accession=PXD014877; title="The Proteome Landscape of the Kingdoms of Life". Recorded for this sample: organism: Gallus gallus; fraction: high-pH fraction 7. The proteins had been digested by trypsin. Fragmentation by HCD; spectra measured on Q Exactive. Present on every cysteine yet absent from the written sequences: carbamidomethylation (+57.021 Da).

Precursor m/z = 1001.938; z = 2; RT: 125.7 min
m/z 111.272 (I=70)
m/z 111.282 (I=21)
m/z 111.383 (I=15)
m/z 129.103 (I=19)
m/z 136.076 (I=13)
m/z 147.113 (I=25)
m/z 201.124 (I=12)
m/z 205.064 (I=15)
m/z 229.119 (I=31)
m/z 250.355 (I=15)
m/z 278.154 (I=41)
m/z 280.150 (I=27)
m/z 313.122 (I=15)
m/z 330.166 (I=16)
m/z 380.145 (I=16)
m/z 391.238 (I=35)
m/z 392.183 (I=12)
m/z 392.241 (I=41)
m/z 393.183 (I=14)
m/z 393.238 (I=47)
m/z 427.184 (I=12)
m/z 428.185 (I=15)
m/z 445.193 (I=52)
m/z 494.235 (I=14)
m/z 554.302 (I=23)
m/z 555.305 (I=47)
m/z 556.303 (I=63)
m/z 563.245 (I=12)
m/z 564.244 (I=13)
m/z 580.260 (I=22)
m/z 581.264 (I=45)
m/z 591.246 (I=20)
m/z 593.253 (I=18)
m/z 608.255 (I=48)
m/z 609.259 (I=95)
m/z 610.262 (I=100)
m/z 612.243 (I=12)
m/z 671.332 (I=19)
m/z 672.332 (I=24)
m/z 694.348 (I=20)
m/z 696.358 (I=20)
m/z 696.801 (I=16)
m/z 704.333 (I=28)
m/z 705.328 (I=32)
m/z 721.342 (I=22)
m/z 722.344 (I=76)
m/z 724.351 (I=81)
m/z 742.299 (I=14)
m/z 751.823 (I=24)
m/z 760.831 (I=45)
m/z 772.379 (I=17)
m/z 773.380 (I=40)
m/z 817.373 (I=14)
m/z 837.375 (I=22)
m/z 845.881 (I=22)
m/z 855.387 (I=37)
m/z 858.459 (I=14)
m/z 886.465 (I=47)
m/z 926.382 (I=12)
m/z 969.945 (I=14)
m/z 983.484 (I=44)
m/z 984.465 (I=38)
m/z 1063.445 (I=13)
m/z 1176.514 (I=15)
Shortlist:
#1 EGSSHNWQHITDQIGM[+15.9949]F | 90%
Modified residues: oxidation on M16
Formula: C86H123N25O29S
Intensity explained: 13%
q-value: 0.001
Observed mass: 2001.861 Da
Cleavage: one end was not made by the enzyme
Order taken from the database: E1-N6, W7-Q8, T11-D12, M16-F17
Peaks accounted for: 760.83 b13²⁺ | 751.82 b13-H2O²⁺ | 845.88 b15²⁺ | 837.38 b15-NH3²⁺ | 580.26 b10-NH3²⁺ | 696.80 b12²⁺ | 1176.51 b10 | 313.12 y2 | 817.37 b14²⁺ | 969.95 precursor-CH4SO²⁺ | 1063.45 b9 | 926.38 b8 | 612.24 b6